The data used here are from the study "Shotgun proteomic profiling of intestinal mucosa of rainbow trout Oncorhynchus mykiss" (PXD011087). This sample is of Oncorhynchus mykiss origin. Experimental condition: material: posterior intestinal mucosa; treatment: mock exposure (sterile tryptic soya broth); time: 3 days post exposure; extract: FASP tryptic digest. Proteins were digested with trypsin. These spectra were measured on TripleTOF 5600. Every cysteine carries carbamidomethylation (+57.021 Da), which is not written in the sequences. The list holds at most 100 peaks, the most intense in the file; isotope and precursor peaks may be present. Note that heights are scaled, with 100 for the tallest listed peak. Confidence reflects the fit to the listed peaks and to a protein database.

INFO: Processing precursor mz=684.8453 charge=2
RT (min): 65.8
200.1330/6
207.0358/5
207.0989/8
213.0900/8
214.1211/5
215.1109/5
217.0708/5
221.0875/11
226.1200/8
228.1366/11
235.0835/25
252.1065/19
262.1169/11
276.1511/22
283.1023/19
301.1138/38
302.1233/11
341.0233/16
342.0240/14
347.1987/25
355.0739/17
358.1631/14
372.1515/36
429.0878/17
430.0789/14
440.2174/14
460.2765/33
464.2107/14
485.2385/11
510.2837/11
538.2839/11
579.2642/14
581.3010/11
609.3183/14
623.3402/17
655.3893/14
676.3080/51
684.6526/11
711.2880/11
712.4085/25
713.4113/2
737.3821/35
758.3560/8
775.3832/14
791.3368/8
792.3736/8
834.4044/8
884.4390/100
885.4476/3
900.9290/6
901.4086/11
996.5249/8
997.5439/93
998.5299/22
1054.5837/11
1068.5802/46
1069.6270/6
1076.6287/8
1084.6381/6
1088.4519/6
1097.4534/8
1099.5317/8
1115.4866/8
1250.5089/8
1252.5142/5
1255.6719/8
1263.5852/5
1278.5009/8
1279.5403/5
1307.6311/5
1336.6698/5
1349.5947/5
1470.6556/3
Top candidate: DGQALFNYLAEK - 0.99
Modified residues: none
Formula: C62H93N15O20
Monoisotopic mass: 1367.6721 Da
Error: +2.9 ppm
Observed mass: 1367.676 Da
Residues the ladder does not order: D1-Q3, E11-K12
Annotation: 276.1511 is y2 +EK, 347.1987 is y3 +A, 460.2765 is y4 +L, 623.3402 is y5 +Y, 737.3821 is y6 +N, 884.4390 is y7 +F, 997.5439 is y8 +L, 1068.5802 is y9 +A, 301.1138 is b3 +DGQ, 372.1515 is b4 +A, 485.2385 is b5 +L, 283.1023 is b3-H2O, 262.1169 is int(FN), 885.4476 is y7 iso1